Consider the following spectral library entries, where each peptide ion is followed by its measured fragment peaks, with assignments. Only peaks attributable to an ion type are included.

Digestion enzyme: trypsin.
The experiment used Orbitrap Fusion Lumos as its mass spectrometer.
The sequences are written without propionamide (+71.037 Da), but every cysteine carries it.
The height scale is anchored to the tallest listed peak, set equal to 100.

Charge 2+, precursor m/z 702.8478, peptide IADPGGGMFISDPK
129.1023(5.6) (y(1)-H2O)
147.1128(7.1) (y(1))
155.0817(5.7) (internal PG)
157.1338(20.8) (a(2))
185.0924(10.4) (internal DP-CO)
185.1289(21.5) (b(2))
212.1033(3.7) (internal PGG)
213.0869(6.7) (internal DP)
226.1556(10.4) (y(2)-H2O)
244.1663(100.0) (y(2))
270.1094(5.7) (internal DPG)
300.1565(23.6) (b(3))
400.1674(7.8) (internal PGGGM)
446.2266(12.4) (y(4))
547.2349(10.9) (internal PGGGMF)
553.2728(45.8) (y(11)++)
559.3082(6.0) (y(5))
610.7890(7.1) (y(12)++)
706.3787(16.3) (y(6))
894.4410(8.9) (y(8))
951.4630(19.0) (y(9))
1008.4824(39.9) (y(10))
1105.5338(48.9) (y(11))
1220.5577(10.0) (y(12))
1291.5905(6.4) (y(13))
Match confidence: confident, 99%

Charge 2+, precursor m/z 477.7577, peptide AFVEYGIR
120.0815(5.7) (immonium F)
136.0767(1.5) (immonium Y)
158.0935(2.2) (y(1)-NH3)
175.1201(8.9) (y(1))
191.1192(100.0) (a(2))
271.1786(1.0) (y(2)-NH3)
328.2009(2.6) (y(3)-NH3)
345.2274(46.3) (y(3))
667.3137(1.0) (b(6))
719.3804(1.6) (y(6)-NH3)
736.4043(54.7) (y(6))
Match confidence: fairly confident, 90%